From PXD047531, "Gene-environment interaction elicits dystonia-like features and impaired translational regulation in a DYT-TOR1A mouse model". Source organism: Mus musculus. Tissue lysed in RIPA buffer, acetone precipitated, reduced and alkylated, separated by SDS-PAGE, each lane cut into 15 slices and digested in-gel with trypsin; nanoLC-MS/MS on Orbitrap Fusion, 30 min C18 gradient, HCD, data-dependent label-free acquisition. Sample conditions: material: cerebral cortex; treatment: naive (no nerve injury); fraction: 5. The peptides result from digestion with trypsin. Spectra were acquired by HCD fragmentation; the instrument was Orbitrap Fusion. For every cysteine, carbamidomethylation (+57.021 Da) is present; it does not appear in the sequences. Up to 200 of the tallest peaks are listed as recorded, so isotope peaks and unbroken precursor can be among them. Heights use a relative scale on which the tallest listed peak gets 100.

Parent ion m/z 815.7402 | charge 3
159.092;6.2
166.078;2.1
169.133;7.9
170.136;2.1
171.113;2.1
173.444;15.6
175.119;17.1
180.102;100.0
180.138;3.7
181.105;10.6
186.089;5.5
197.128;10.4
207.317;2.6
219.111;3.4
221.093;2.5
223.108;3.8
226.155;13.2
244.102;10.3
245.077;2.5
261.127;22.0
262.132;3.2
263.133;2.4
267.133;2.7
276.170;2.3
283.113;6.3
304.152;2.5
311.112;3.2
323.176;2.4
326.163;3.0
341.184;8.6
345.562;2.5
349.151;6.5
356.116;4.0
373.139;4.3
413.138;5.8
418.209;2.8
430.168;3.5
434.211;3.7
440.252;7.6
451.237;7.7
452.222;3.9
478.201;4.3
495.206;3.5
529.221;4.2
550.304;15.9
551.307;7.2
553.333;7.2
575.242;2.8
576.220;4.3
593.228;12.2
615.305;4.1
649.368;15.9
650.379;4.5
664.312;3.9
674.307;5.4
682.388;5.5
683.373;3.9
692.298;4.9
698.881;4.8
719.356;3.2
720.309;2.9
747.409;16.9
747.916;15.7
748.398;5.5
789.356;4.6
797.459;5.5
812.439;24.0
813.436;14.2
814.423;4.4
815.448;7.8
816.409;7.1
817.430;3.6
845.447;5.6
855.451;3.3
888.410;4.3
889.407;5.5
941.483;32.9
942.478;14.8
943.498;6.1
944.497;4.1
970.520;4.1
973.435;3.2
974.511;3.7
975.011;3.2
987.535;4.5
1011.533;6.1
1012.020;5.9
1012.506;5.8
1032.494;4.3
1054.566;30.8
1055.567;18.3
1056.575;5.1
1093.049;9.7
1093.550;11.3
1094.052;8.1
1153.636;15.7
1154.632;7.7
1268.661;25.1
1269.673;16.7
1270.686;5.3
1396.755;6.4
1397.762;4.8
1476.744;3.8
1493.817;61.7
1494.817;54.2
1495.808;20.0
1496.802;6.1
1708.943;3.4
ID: LM[+15.9949]YGQEDVPKDVLEYVVFER - near certain, 99%
Mods: oxidation on M2 | Elemental formula: C111H169N25O35S | Monoisotopic mass: 2444.1934 Da | Precursor mass error: +2.2 ppm | Bond coverage: 13 of 19 | Protein's organism: Mus musculus | Order not fixed by the main ion series: L1-M2, G4-V8, F18-E19
Fragment annotation: 175.119: y1; 186.089: int(GQ); 197.128: b2-CH4SO; 221.093: int(YG); 226.155: int(PK); 245.077: int(ED); 261.127: b2; 262.132: b2 M+1; 341.184: int(PKD); 349.151: int(YGQ); 373.139: int(QED); 434.211: y3-NH3; 440.252: int(DVPK); 451.237: y3; 550.304: y4; 551.307: y4 M+1; 649.368: y5; 698.881: y11++; 720.309: b6-H2O; 747.409: y12++; 747.916: y12++ M+1; 812.439: y6; 813.436: y6 M+1; 845.447: y14-H2O++; 941.483: y7; 974.511: y16-NH3++; 975.011: y16-NH3++ M+1; 1011.533: y17++; 1054.566: y8; 1055.567: y8 M+1; 1056.575: y8 M+2; 1093.049: y18++; 1093.550: y18++ M+1; 1094.052: y18++ M+2; 1153.636: y9; 1154.632: y9 M+1; 1268.661: y10; 1269.673: y10 M+1; 1270.686: y10 M+2; 1396.755: y11; 1397.762: y11 M+1; 1493.817: y12; 1494.817: y12 M+1; 1495.808: y12 M+2; 1496.802: y12 M+3